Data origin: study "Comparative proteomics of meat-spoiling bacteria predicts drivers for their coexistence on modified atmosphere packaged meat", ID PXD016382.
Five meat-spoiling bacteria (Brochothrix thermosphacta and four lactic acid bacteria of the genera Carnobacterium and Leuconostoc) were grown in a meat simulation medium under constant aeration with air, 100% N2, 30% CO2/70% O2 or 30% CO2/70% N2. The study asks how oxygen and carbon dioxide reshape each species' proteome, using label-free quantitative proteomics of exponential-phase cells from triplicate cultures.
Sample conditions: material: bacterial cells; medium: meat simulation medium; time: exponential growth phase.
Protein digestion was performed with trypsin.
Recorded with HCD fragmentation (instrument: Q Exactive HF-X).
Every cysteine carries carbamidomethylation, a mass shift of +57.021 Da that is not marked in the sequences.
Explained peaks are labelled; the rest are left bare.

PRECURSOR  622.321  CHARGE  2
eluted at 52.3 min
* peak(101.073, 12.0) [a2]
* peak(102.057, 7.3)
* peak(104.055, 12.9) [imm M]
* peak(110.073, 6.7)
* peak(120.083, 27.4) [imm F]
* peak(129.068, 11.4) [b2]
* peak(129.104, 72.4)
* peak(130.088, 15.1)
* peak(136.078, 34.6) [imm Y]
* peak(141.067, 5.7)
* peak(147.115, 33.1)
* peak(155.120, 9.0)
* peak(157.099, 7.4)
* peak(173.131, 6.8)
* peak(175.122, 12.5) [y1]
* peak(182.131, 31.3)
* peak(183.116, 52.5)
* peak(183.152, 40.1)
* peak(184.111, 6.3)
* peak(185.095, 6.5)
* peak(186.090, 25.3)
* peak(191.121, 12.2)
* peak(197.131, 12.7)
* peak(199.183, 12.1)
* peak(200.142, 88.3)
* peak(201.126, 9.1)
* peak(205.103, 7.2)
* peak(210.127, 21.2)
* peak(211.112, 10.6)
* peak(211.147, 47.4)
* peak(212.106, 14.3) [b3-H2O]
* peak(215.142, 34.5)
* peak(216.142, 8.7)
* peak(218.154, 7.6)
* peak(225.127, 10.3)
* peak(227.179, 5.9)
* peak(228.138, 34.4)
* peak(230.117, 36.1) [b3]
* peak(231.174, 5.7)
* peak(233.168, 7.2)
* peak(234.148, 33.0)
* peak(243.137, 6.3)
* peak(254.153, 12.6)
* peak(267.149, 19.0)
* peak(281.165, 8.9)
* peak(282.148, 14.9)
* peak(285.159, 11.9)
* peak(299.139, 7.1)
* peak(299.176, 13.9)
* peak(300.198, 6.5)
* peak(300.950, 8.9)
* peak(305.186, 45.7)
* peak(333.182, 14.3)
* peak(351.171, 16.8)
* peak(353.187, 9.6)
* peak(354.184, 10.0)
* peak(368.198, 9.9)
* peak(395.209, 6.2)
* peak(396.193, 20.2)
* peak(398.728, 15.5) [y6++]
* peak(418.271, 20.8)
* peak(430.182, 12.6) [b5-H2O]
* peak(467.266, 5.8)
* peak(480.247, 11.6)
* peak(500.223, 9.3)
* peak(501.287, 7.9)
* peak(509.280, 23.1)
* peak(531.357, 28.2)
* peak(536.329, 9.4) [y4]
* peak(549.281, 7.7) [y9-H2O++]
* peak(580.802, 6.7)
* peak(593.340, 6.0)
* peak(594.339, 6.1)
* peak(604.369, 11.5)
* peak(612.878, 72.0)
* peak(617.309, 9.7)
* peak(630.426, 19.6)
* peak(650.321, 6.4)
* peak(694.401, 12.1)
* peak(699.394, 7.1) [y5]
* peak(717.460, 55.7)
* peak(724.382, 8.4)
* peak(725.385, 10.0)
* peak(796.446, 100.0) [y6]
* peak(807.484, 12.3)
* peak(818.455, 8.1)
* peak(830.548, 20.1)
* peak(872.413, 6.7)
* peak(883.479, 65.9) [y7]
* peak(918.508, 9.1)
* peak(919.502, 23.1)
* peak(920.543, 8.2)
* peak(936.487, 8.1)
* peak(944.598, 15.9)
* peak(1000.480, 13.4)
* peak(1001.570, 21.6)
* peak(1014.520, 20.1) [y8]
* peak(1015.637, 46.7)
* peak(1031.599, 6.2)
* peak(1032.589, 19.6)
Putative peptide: AGTMSPYTFLR
Estimated confidence: 0.99
PTMs: none
Cleavages seen: 7 of 10
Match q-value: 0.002
Measured neutral mass: 1242.627 Da